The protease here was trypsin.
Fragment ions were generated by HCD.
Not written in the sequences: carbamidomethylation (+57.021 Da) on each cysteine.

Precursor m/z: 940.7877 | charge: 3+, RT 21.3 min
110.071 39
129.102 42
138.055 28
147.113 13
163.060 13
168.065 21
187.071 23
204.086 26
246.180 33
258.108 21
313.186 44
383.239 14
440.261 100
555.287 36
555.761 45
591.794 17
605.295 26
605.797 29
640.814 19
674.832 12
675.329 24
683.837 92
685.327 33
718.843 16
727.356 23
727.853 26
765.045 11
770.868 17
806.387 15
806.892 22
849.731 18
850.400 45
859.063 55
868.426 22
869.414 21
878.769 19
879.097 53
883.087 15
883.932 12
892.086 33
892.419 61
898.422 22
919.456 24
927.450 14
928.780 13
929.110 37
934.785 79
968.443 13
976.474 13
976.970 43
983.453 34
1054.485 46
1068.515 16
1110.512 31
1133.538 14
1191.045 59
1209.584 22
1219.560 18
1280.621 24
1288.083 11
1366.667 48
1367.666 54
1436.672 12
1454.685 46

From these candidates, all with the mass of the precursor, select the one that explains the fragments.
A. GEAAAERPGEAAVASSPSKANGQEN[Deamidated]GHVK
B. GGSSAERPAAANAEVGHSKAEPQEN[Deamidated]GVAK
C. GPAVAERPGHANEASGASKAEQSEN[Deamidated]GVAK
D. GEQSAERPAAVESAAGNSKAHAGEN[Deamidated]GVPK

The answer is A, GEAAAERPGEAAVASSPSKANGQEN[Deamidated]GHVK.

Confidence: 95%
Peak annotations:
imm. H 110.071
y1-H2O 129.102
y1 147.113
b2 187.071
y2 246.180
b3 258.108
internal-PSK 313.186
y3 383.239
y4 440.261
y5 555.287
b12++ 555.761
y11++ 591.794
b13++ 605.295
b13++ isotope 605.797
b14++ 640.814
y13-H2O++ 674.832
b15-H2O++ 675.329
y13++ 683.837
b7 685.327
b16-H2O++ 718.843
y14++ 727.356
b16++ 727.853
y15++ 770.868
y16++ 806.387
y16++ isotope 806.892
y8 869.414
y27+++ 878.769
y27+++ isotope 879.097
b19++ 883.932
b20++ 919.456
parent-H2O+++ 934.785
b10 968.443
b21++ 976.474
y9 983.453
y10 1054.485
y22++ 1068.515
b12 1110.512
b24++ 1133.538
b25++ 1191.045
b13 1209.584
b26++ 1219.560
b14 1280.621
b27++ 1288.083
y13 1366.667
y13 isotope 1367.666
b16-H2O 1436.672
b16 1454.685